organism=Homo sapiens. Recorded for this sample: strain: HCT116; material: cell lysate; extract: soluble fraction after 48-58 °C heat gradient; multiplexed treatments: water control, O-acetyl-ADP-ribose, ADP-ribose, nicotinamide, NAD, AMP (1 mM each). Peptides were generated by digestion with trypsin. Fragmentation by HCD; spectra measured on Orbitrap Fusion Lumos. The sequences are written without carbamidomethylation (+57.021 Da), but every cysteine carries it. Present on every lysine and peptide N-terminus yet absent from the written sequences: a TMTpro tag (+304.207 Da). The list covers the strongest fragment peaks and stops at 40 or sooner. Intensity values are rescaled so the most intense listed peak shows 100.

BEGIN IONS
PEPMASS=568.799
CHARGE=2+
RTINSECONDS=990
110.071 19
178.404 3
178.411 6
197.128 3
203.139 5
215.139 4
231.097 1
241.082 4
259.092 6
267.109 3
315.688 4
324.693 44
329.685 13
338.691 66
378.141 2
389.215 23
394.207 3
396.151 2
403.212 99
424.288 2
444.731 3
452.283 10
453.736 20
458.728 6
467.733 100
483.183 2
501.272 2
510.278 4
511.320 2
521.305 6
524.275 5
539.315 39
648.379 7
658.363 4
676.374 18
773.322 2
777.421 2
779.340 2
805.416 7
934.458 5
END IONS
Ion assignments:
m/z 203.139: y2
m/z 452.283: b1
m/z 539.315: b2
m/z 676.374: b3
m/z 805.416: b4
m/z 403.212: b4++
m/z 934.458: b5
m/z 467.733: b5++
m/z 524.275: b6++
m/z 521.305: b2-H2O
m/z 658.363: b3-H2O
m/z 394.207: b4-H2O++
m/z 458.728: b5-H2O++
m/z 424.288: a1
m/z 511.320: a2
m/z 648.379: a3
m/z 777.421: a4
m/z 231.097: internal EE-CO
m/z 241.082: internal EE-H2O
m/z 259.092: internal EE
m/z 267.109: internal HE
m/z 378.141: internal HEE-H2O
m/z 396.151: internal HEE
m/z 483.183: internal SHEE
m/z 110.071: H immonium
Top candidate: FSHEEIA (99%)
PTMs: only the fixed ones
Elemental formula: C45[13C]7H78N10[15N]2O16
Theoretical neutral mass: 1135.5834 Da
Matched intensity: 64%
Order taken from the database: none